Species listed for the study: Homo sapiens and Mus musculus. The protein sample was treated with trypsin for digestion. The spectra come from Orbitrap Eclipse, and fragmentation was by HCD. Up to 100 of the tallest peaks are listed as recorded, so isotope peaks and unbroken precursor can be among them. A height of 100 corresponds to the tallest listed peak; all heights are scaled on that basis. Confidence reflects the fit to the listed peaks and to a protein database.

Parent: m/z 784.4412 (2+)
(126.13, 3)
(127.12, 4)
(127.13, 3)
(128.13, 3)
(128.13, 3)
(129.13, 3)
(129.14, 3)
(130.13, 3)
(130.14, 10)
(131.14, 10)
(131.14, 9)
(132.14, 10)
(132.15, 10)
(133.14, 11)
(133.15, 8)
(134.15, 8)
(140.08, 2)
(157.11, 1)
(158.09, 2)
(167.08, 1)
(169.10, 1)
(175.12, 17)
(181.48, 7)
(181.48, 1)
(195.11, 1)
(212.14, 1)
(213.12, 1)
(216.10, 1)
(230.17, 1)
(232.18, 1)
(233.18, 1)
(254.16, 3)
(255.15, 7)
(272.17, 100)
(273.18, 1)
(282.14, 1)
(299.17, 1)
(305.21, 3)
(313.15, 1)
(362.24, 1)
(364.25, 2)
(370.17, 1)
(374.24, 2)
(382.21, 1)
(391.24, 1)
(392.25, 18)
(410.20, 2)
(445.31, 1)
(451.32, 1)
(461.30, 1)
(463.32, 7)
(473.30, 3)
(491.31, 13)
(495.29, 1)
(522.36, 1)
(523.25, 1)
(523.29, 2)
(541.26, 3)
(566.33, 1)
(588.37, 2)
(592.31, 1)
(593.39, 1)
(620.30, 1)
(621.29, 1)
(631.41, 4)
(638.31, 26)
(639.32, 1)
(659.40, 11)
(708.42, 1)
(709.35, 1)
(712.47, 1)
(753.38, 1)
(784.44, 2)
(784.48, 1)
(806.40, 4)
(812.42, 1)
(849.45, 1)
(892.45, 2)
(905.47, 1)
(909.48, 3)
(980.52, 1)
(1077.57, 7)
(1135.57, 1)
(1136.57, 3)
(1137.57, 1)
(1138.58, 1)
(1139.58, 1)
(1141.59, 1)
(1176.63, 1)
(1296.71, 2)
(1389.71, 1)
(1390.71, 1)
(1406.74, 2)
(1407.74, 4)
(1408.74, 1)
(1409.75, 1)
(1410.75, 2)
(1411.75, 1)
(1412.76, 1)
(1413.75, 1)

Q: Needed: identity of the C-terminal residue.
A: Arginine, i.e. R.

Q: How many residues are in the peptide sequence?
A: Its length is 12 residues.

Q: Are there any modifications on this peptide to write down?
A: Yes, the peptide bears a TMTpro tag on the N-terminus.

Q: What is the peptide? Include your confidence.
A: [+304.2071]-SVPAPPSQLDPR
Estimated confidence: confident, 99%

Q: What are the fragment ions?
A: y2 272.17, int(PPSQLD) 638.31, b1 392.25, y1 175.12, b2 491.31, b4 659.40, reporter ion 133.14, reporter ion 132.15, reporter ion 130.14, reporter ion 131.14, reporter ion 132.14, reporter ion 131.14, reporter ion 134.15, reporter ion 133.15, y2-NH3 255.15, y10 1077.57, a2 463.32, a4 631.41, reporter ion 127.12, reporter ion 130.13, reporter ion 129.14, y2-H2O 254.16, b2-H2O 473.30, y8 909.48, reporter ion 126.13, int(PSQLD) 541.26, reporter ion 127.13, reporter ion 128.13, reporter ion 129.13, cleaved tag 305.21, reporter ion 128.13, a1 364.25, int(PPSQ) 410.20, int(PPSQL) 523.29, b10 1296.71, y1-NH3 158.09, y8-NH3 892.45, b3 588.37, p^2+ 784.44, int(PPS) 282.14, int(PP) 195.11, y11 1176.63, y2 isotope 273.18, y1-H2O 157.11, int(PA) 169.10, int(PPSQLD) isotope 639.32, y3-NH3 370.17, int(PSQ) 313.15, int(SQ) 216.10, y7 812.42, y9 980.52

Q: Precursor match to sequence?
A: The calculated m/z is 784.4418, so the error is -0.8 ppm.

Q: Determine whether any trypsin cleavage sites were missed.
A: There are none.